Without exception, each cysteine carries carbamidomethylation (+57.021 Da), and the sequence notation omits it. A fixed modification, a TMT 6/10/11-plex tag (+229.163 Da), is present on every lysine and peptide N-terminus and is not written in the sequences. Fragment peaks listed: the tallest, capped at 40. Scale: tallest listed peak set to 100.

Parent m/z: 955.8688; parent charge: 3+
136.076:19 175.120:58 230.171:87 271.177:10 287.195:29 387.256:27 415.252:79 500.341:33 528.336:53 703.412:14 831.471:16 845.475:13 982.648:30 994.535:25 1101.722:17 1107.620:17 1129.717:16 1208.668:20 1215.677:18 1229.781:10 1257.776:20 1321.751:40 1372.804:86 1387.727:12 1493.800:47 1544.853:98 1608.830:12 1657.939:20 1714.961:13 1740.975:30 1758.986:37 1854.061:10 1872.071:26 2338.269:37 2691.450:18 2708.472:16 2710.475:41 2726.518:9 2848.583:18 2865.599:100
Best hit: GQLPKFQDGDLTLYQSNTILR, probability 99%
PTMs: only the fixed ones; Formula: C123[13C]8H211N31[15N]2O38; Calculated mass: 2864.5802 Da; Mass error: +1.5 ppm; Intensity explained: 89%; Source protein: Glutathione S-transferase P (GSTP1, P09211); Taxon: Homo sapiens
Fragment assignments:
2865.599 prec+
1544.853 b10+
230.171 tag ion
1372.804 b8+
415.252 b2+
175.120 y1+
528.336 b3+
1493.800 y13+
1321.751 y11+
1758.986 b12+
2338.269 y18+
500.341 a3+
982.648 b5+
1740.975 b12-H2O+
287.195 b1+
387.256 a2+
1872.071 b13+
994.535 y8+
1208.668 y10+
1257.776 b7+
1657.939 b11+
136.076 Y immonium
1101.722 a6+
1107.620 y9+
1129.717 b6+
831.471 y7+
703.412 y6+
845.475 int PKFQD
1608.830 y14+
1854.061 b13-H2O+
1229.781 a7+
271.177 y2-NH3+

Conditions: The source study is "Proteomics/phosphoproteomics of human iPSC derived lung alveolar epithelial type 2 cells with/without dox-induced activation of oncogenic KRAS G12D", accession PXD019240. The sample was prepared from Homo sapiens. Recorded for this sample: strain: iPSC line with NKX2-1 GFP and SFTPC tdTomato reporters; material: iPSC-derived alveolar epithelial type 2 cells; genotype: doxycycline-inducible KRAS G12D in AAVS1; extract: whole proteome; tmt mix: doxycycline vs vehicle. Proteins were proteolysed with trypsin. Instrument used: Q Exactive HF-X. Fragment m/z values are singly charged equivalents where a charge could be assigned, and as recorded otherwise.